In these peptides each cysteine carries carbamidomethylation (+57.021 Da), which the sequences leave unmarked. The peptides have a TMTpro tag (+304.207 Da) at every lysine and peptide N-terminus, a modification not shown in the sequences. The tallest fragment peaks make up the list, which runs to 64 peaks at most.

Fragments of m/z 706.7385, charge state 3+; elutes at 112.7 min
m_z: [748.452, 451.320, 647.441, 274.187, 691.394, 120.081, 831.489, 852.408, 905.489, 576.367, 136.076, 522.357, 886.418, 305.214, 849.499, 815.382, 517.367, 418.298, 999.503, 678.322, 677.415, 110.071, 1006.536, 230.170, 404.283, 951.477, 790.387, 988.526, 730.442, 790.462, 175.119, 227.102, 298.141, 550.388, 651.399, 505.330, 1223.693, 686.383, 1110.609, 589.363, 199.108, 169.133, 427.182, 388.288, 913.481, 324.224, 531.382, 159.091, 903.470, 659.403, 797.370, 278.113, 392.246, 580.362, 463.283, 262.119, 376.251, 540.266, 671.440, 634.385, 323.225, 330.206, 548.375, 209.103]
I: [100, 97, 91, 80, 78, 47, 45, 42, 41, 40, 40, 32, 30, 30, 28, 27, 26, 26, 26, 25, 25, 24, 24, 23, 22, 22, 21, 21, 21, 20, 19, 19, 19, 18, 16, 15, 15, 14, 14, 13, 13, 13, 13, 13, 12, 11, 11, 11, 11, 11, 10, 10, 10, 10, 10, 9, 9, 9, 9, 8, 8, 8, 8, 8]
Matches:
  ASLTATFNLFPEAK, 99%
Mods: only the fixed ones
Error: -3.8 ppm
Backbone bonds with an ion: 11 of 13
From protein: Protein O-linked-mannose beta-1,2-N-acetylglucosaminyltransferase 1 (Pomgnt1, Q91X88)
Position in protein: 374-387
Species: Mus musculus
Residues whose order the peaks leave open: F7-N8, F10-P11
Assigned peaks: 748.452: b5+; 451.320: y1+; 120.081: imm(F); 831.489: b6-H2O+; 576.367: b3+; 522.357: y2+; 305.214: intact tag; 849.499: b6+; 677.415: b4+; 730.442: b5-H2O+; 298.141: int. PEA; 651.399: y3+; 505.330: y2-NH3+; 1223.693: b9+; 1110.609: b8+; 659.403: b4-H2O+; 463.283: b2+; 376.251: b1+; 548.375: a3+
Probable co-eluting peptide: SLADVDTILAHTMGDVR, 3+, precursor 706.71. Ions: 175.119: y1+; 274.187: y2+; 678.322: y6+; 691.394: b4+; 790.462: b5+; 815.382: y7+; 886.418: y8+; 905.489: b6+; 999.503: y9+; 1006.536: b7+

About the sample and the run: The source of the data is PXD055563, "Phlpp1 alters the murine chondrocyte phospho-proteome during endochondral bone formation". Organism(s): Mus musculus. Sample conditions: material: chondrocytes; extract: total protein (unenriched); fraction: 07. enzyme=trypsin. Spectrometer: Orbitrap Fusion Lumos.